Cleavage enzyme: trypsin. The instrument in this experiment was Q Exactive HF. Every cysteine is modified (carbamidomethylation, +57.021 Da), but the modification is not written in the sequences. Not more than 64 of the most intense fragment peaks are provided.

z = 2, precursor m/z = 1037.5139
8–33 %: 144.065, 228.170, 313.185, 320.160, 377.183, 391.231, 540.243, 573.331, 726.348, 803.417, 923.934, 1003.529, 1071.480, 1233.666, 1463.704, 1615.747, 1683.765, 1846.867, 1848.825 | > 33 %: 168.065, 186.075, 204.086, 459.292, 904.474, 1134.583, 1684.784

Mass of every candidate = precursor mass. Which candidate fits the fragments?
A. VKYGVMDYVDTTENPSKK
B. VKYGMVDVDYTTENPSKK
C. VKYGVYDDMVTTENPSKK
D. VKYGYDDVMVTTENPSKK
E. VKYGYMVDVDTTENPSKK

Option D, VKYGYDDVMVTTENPSKK.

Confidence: 99%
Explained peaks: 459.292 is y4+, 573.331 is y5+, 803.417 is y7+, 904.474 is y8+, 1003.529 is y9+, 1134.583 is y10+, 1233.666 is y11+, 1463.704 is y13+, 1683.765 is y15+, 1846.867 is y16+, 923.934 is y16++, 228.170 is b2+, 391.231 is b3+, 726.348 is b6+, 1071.480 is b9+, 1615.747 is b14+, 313.185 is internal-PSK